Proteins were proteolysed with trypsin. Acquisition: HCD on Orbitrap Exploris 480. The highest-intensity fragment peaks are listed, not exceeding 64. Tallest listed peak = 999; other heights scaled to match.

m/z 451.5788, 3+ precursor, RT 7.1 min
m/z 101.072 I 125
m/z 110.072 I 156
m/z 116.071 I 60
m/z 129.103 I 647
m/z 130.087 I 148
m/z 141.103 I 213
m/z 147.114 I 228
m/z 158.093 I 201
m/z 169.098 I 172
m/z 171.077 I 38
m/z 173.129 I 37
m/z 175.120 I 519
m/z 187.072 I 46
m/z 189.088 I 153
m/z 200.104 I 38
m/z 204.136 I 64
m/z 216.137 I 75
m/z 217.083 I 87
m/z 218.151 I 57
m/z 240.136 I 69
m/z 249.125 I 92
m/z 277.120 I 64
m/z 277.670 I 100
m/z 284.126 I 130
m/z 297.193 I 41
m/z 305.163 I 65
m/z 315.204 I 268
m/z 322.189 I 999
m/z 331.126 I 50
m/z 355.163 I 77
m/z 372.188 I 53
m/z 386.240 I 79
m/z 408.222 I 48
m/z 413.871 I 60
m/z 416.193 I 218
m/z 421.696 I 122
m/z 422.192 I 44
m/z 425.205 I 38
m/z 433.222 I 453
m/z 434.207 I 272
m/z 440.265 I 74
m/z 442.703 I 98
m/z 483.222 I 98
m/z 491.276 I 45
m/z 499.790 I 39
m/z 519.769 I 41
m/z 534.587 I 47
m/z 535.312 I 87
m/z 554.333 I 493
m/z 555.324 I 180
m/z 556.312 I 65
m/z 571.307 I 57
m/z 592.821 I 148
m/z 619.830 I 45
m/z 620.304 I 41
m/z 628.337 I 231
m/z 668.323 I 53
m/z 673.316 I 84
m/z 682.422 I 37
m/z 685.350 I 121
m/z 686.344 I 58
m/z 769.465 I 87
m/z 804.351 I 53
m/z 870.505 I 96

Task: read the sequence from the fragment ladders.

Neutral precursor mass: 1351.715 Da, from m/z 451.5788 at charge 3+.

y series | from C-terminus | start H2O + H+ (19.018):
y1 147.114: +128.096 = K
y2 218.151: +71.037 = A
y3 315.204: +97.053 = P
y4 386.240: +71.036 = A
y6 554.333: +168.093 = a gap that fits A + P (order open)
y7 682.422: +128.089 = K
y8 769.465: +87.043 = S
y9 870.505: +101.040 = T
Last y ion to whole peptide (MH+): 482.22 = a gap of unknown composition

Take a proton (1.007) as the start and read the b series from the N-terminus:
b2 169.098: +168.091 = a gap that fits A + P (order open)
b3 284.126: +115.028 = D
b4 355.163: +71.037 = A
b5 483.222: +128.059 = Q

Together the steps give [gap 168.091]DAQTSK[gap 168.093]APAK, with each open stretch written as its mass.

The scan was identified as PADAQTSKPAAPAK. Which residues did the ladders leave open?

168.091 = PA (calculated 168.090)
168.093 = PA (calculated 168.090)
The whole peptide comes to 1351.710 Da, against 1351.715 measured.

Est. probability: 99%
Annotation: Imm-Q 101.072, y1-18 129.103, y1-17 130.087, a2 141.103, y1 147.114, b2 169.098, y2 218.151, internal PAA 240.136, y6^2 277.670, b3 284.126, y3-18 297.193, y3 315.204, b4 355.163, y4 386.240, b5 483.222, y10-17^2 491.276, y10^2 499.790, b11^2 519.769, y11^2 535.312, y6 554.333, y12^2 592.821, y13-17^2 619.830, y13^2 628.337, y7 682.422, y8 769.465, y9 870.505